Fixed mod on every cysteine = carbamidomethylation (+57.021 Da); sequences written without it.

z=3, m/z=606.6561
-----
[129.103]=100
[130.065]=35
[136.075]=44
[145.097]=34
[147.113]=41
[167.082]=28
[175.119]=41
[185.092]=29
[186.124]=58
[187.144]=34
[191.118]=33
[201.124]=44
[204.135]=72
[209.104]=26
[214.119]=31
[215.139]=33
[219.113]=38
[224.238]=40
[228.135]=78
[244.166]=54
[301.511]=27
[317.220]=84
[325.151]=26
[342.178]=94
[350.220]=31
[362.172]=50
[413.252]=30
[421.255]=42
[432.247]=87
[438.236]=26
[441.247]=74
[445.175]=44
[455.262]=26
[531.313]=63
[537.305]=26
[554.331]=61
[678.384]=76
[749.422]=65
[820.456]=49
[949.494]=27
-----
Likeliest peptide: VQNVLPSMEAAFVDIGK
Conf.: 0.99
PTMs: none; Mass error: +3.9 ppm; Protein match: Rne/Rng family ribonuclease (OGH68_11815, A0ABY6I5J3); Species: Streptomyces peucetius; Observed mass: 1816.946 Da; Order not fixed by the main ion series: V1-Q2, P6-M8
Fragment annotation: 147.113 = y1; 204.135 = y2; 317.220 = y3; 432.247 = y4; 531.313 = y5; 678.384 = y6; 749.422 = y7; 820.456 = y8; 949.494 = y9; 228.135 = b2; 342.178 = b3; 441.247 = b4; 554.331 = b5; 129.103 = y1-H2O; 186.124 = y2-H2O; 325.151 = b3-NH3; 537.305 = b5-NH3; 413.252 = a4; 167.082 = int(PS-H2O); 185.092 = int(PS); 191.118 = int(AF-CO); 214.119 = int(NV); 219.113 = int(AF); 362.172 = int(FVD); 445.175 = int(PSME); 455.262 = int(QNVL)

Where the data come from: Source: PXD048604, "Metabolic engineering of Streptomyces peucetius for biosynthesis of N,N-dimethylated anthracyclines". Sampled organism(s): Streptomyces peucetius subsp. caesius. Digestion was done with trypsin. MS2 spectra: HCD, acquired on Q Exactive HF.